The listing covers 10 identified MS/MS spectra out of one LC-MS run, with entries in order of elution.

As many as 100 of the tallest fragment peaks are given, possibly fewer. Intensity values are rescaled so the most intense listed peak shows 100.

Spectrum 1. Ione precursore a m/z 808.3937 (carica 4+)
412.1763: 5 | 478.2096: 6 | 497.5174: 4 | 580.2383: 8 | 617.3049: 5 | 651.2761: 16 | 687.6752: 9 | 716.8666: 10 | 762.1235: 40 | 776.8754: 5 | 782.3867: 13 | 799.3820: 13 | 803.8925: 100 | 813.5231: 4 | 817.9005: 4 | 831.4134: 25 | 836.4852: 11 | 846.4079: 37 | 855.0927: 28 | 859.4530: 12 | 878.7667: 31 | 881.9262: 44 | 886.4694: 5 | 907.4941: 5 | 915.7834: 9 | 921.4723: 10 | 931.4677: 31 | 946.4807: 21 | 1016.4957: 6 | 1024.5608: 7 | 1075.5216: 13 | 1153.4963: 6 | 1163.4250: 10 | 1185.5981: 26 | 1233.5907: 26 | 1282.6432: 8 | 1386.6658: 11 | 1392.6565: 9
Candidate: QGPGEQAAGSASEAKVAGATASASAESGPKVSEDK (prob. 0.90)
Monoisotopic mass: 3229.5335 Da
Mass error: +3.8 ppm
Intensity explained: 75%
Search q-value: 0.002
Peak assignments: 803.8925: p-H2O++++; 881.9262: y19++; 762.1235: y33++++; 846.4079: y18++; 878.7667: y29+++; 931.4677: y20++; 855.0927: y28+++; 1233.5907: y12+; 831.4134: y27+++; 946.4807: y9+; 651.2761: b7-NH3+; 782.3867: y16++; 1075.5216: y10+; 859.4530: y8+; 687.6752: y22+++; 580.2383: b6-NH3+; 1153.4963: b13-NH3+; 478.2096: y4+; 617.3049: y12++; 817.9005: y17++

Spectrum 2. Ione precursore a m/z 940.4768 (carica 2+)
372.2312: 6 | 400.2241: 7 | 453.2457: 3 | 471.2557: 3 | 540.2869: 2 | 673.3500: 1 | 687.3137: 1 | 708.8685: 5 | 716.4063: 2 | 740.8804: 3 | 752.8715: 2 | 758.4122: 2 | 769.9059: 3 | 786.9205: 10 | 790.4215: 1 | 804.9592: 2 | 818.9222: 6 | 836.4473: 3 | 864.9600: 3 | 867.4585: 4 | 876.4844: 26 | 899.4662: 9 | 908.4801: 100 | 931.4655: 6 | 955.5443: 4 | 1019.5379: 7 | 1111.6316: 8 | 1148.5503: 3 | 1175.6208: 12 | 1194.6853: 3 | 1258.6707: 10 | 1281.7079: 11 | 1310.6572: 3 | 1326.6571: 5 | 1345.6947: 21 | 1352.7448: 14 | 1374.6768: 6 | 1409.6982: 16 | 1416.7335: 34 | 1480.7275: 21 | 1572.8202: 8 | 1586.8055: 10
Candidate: SGVGVASM[+15.9949]GVMRPELVM[+15.9949]K (prob. 0.85)
Monoisotopic mass: 1878.9366 Da
Mass error: +1.3 ppm
Intensity explained: 76%
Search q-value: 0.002
Peak assignments: 908.4801: p-CH4SO++; 1416.7335: y13-CH4SO+; 1345.6947: y12-CH4SO+; 1480.7275: y13+; 1409.6982: y12+; 1175.6208: y10+; 1586.8055: b16+; 1258.6707: y11-CH4SO+; 786.9205: y15-CH4SO++; 1111.6316: y10-CH4SO+; 1572.8202: y15-CH4SO+; 1019.5379: y8+; 400.2241: b5+; 931.4655: p-H2O++; 818.9222: y15++; 1374.6768: b14+; 708.8685: y13-CH4SO++; 955.5443: y8-CH4SO+; 1310.6572: b14-CH4SO+; 740.8804: y13++; 453.2457: b6-H2O+; 1148.5503: b12+; 471.2557: b6+; 540.2869: b7-H2O+; 687.3137: b8-H2O+

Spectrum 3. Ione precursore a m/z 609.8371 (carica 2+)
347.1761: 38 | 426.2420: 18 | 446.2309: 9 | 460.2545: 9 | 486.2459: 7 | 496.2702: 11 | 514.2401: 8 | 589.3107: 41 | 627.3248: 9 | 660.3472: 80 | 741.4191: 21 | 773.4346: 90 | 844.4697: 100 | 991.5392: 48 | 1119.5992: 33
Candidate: VGAFALAYAAHK (prob. 0.99)
Monoisotopic mass: 1217.6557 Da
Mass error: +3.2 ppm
Intensity explained: 81%
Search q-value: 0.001
Peak assignments: 844.4697: y8+; 773.4346: y7+; 660.3472: y6+; 991.5392: y9+; 589.3107: y5+; 1119.5992: y11+; 426.2420: y4+; 496.2702: y9++

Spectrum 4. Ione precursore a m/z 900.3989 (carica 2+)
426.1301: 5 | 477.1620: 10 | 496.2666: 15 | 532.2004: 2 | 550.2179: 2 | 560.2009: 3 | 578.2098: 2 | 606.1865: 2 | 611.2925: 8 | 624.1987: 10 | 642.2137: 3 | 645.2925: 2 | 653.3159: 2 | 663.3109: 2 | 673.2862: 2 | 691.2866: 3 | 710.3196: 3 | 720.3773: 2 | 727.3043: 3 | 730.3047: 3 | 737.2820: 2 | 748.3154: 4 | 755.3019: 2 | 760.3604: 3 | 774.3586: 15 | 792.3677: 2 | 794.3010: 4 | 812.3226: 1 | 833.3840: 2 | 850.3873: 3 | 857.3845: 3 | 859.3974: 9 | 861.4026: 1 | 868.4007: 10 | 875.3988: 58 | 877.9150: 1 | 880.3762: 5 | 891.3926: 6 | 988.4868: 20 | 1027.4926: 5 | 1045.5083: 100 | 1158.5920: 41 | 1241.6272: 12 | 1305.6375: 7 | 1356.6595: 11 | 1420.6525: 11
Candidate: ESYDM[+15.9949]LGITYDSHPR (prob. 0.99)
Monoisotopic mass: 1798.7832 Da
Mass error: +0.0 ppm
Intensity explained: 88%
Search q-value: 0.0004
Protein: NAD(P)H-quinone oxidoreductase subunit J, chloroplastic (ndhJ, P56754)
Protein's organism: Arabidopsis thaliana
Peak assignments: 1045.5083: y9+; 875.3988: y7+; 1158.5920: y10+; 988.4868: y8+; 496.2666: y4+; 774.3586: y6+; 1241.6272: y11-CH4SO+; 1420.6525: y12+; 1356.6595: y12-CH4SO+; 624.1987: b5-H2O+; 868.4007: p-CH4SO++; 477.1620: b4-H2O+; 611.2925: y5+; 1305.6375: y11+; 891.3926: p-H2O++; 1027.4926: y9-H2O+; 794.3010: b7-H2O+; 748.3154: b7-CH4SO+; 857.3845: y7-H2O+; 727.3043: a6+; 642.2137: b5+; 653.3159: y11++; 792.3677: y13++; 737.2820: b6-H2O+; 755.3019: b6+; 578.2098: b5-CH4SO+; 861.4026: b8-CH4SO+; 812.3226: b7+

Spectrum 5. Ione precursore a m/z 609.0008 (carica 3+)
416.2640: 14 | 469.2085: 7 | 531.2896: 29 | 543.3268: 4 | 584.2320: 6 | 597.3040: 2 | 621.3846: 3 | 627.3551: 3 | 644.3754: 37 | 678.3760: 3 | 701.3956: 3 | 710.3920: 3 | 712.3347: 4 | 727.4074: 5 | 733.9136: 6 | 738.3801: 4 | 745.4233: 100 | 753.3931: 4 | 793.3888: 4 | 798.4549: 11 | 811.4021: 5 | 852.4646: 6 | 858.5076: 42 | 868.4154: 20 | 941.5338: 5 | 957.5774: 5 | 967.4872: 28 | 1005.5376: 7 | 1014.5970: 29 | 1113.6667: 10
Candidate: DPQQDKVGVITIDQLR (prob. 0.99)
Monoisotopic mass: 1823.9741 Da
Mass error: +3.5 ppm
Intensity explained: 85%
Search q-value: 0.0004
Peak assignments: 745.4233: y6+; 858.5076: y7+; 644.3754: y5+; 531.2896: y4+; 1014.5970: y9+; 967.4872: b9+; 868.4154: b8+; 416.2640: y3+; 1113.6667: y10+; 469.2085: b4+; 584.2320: b5+; 811.4021: b7+; 957.5774: y8+; 727.4074: y6-H2O+; 793.3888: b7-H2O+; 712.3347: b6+; 621.3846: y11++; 597.3040: internal PQQDK

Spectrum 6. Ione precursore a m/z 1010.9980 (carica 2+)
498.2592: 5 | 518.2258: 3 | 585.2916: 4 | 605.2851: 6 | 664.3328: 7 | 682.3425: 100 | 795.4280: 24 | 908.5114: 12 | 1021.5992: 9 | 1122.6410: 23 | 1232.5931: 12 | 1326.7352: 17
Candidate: YTDSNNGFTLLIPSSYTK (prob. 0.90)
Monoisotopic mass: 2019.9789 Da
Mass error: +1.2 ppm
Intensity explained: 91%
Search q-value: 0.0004
Peak assignments: 682.3425: y6+; 795.4280: y7+; 1122.6410: y10+; 1326.7352: y12+; 908.5114: y8+; 1021.5992: y9+; 664.3328: y6-H2O+; 498.2592: y4+; 585.2916: y5+

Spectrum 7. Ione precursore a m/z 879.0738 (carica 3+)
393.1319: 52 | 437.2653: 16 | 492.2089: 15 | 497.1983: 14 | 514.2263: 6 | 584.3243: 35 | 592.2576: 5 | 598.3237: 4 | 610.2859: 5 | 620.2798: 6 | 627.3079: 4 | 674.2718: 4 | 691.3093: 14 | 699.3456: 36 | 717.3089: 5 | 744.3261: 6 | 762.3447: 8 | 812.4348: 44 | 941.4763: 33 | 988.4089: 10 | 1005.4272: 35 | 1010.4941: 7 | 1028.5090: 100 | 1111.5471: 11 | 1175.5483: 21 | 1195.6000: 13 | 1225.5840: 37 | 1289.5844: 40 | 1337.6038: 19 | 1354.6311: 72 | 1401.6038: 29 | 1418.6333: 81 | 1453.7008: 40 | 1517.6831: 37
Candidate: NDYVQAANELVENM[+15.9949]SELDFYVR (prob. 0.99)
Monoisotopic mass: 2634.1908 Da
Mass error: +3.3 ppm
Intensity explained: 83%
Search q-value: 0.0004
Peak assignments: 1028.5090: y8+; 1418.6333: y11+; 1354.6311: y11-CH4SO+; 812.4348: y6+; 1289.5844: y10+; 1453.7008: y12-CH4SO+; 1517.6831: y12+; 1225.5840: y10-CH4SO+; 699.3456: y5+; 584.3243: y4+; 1005.4272: b9+; 941.4763: y7+; 1401.6038: y11-NH3+; 1175.5483: y9+; 492.2089: b4+; 691.3093: b6+; 1111.5471: y9-CH4SO+; 988.4089: b9-NH3+; 762.3447: b7+; 1010.4941: y8-H2O+; 620.2798: b5+; 744.3261: b7-H2O+; 674.2718: b6-NH3+

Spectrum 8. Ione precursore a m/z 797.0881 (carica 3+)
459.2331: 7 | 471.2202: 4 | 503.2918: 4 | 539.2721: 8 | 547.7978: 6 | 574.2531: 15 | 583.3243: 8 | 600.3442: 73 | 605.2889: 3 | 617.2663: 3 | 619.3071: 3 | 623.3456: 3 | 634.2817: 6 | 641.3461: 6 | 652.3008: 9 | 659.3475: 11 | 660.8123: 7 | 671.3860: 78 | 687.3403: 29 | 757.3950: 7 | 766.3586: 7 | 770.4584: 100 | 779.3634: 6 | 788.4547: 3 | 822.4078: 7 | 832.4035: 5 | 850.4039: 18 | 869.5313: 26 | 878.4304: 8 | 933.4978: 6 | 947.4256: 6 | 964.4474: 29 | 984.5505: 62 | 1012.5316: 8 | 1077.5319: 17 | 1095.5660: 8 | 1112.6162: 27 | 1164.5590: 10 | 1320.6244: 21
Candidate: SIPTIM[+15.9949]DIYNLQDVVAPSQLR (prob. 0.90)
Monoisotopic mass: 2388.2359 Da
Mass error: +2.7 ppm
Intensity explained: 69%
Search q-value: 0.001
Protein: NADH dehydrogenase [ubiquinone] 1 alpha subcomplex subunit 6 (At3g12260, Q9LHI0)
Protein's organism: Arabidopsis thaliana
Peak assignments: 770.4584: y7+; 671.3860: y6+; 600.3442: y5+; 984.5505: y9+; 687.3403: internal PTIM[+15.9949]DI; 1112.6162: y10+; 869.5313: y8+; 574.2531: internal PTIM[+15.9949]D; 659.3475: b6+; 1164.5590: b10+; 583.3243: y5-NH3+; 1095.5660: y10-NH3+; 547.7978: y10-H2O++; 471.2202: internal NLQD; 503.2918: y4+

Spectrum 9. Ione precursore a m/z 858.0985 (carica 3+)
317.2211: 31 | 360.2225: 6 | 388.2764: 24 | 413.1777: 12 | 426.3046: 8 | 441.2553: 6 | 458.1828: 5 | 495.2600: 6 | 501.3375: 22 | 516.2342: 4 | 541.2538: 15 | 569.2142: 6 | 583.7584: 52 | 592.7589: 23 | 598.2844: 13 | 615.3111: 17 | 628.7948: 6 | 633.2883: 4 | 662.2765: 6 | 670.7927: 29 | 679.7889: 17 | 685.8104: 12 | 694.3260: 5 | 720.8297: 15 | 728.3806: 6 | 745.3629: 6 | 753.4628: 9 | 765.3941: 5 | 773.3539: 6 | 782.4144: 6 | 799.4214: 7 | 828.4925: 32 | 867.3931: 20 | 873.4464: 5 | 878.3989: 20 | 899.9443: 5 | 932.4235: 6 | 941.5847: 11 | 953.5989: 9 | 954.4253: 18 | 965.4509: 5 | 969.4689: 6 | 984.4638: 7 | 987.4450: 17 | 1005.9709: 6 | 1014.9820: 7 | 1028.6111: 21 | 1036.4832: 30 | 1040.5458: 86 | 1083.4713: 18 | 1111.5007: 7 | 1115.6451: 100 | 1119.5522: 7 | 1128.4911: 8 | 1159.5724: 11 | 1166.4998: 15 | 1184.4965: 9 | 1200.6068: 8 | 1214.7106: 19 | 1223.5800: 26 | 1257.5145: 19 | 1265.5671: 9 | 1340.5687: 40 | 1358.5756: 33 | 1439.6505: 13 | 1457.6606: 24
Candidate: SSPDAEKYYSETVSSLNNVLAKLG (prob. 0.90)
Monoisotopic mass: 2571.2704 Da
Mass error: +1.3 ppm
Intensity explained: 47%
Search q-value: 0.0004
Peak assignments: 1115.6451: y11+; 1340.5687: b12-H2O+; 1358.5756: b12+; 828.4925: y8+; 317.2211: y3+; 1036.4832: b19++; 670.7927: b12-H2O++; 1457.6606: b13+; 501.3375: y5+; 1028.6111: y10+; 878.3989: b8+; 1257.5145: b11+; 1214.7106: y12+; 679.7889: b12++; 1439.6505: b13-H2O+; 941.5847: y9+; 426.3046: internal LAKL; 1128.4911: b10+; 1119.5522: b21-H2O++; 569.2142: b6-H2O+; 458.1828: b5+

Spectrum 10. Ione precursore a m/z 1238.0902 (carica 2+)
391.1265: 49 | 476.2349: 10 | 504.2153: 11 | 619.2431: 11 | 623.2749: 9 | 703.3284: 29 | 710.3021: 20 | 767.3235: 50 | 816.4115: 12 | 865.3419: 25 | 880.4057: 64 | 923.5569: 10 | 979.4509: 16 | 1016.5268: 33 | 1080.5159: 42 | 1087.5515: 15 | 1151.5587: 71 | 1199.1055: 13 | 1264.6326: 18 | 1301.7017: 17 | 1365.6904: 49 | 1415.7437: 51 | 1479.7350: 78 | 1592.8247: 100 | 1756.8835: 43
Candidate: DQM[+15.9949]IDTYLNTLATVLGSM[+15.9949]EEAK (prob. 0.99)
Monoisotopic mass: 2474.1557 Da
Mass error: +4.1 ppm
Intensity explained: 89%
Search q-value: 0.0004
Peak assignments: 1592.8247: y15+; 1479.7350: y14+; 1151.5587: y11+; 880.4057: y8+; 1415.7437: y14-CH4SO+; 767.3235: y7+; 1365.6904: y13+; 391.1265: b3+; 1080.5159: y10+; 1016.5268: y10-CH4SO+; 703.3284: y7-CH4SO+; 865.3419: b7-H2O+; 710.3021: y6+; 1264.6326: y12+; 1301.7017: y13-CH4SO+; 816.4115: y8-CH4SO+; 619.2431: b5+; 504.2153: b4+; 476.2349: y4+; 623.2749: y5+

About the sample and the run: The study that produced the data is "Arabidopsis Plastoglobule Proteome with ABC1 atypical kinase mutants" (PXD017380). Species: Arabidopsis thaliana. The sample: strain: Col-0; time: 2.5 weeks growth; medium: soil, 16 hour photoperiod. Proteins were digested with trypsin. Measurements were performed with Q Exactive as the instrument.